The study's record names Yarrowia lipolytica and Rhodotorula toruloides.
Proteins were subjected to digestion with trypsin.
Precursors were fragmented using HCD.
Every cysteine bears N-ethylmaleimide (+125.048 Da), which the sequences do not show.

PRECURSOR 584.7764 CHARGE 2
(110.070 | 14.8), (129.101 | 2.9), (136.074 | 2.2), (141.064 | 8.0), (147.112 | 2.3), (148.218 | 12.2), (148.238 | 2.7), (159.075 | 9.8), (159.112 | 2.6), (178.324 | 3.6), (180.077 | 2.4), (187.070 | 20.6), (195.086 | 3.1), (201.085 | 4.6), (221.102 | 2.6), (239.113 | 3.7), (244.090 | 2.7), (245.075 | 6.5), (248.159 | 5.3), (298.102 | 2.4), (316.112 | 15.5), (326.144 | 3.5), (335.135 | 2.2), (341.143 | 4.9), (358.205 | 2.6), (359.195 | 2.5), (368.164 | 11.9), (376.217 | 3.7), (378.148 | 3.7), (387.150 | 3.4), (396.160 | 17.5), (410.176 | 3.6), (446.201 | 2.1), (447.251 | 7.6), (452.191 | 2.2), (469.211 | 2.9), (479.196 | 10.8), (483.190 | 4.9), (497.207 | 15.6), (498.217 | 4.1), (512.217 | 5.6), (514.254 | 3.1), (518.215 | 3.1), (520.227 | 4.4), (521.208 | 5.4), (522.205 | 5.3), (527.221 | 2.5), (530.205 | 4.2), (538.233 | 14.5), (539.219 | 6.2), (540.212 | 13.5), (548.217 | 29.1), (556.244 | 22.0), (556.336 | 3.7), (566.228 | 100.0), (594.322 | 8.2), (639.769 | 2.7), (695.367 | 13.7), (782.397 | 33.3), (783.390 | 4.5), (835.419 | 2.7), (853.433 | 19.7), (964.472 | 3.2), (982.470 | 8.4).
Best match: ADEASTFAQTK
Conf.: 99%
Modified residues: none; Chemical formula: C49H77N13O20; Calculated mass: 1167.5408 Da; Precursor error: -2.2 ppm; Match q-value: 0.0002
Peak annotations: 129.101 y1-H2O, 147.112 y1, 159.075 a2, 187.070 b2, 248.159 y2, 298.102 b3-H2O, 316.112 b3, 358.205 y3-H2O, 359.195 y3-NH3, 376.217 y3, 387.150 b4, 447.251 y4, 594.322 y5, 695.367 y6, 782.397 y7, 835.419 y8-H2O, 853.433 y8, 964.472 y9-H2O, 982.470 y9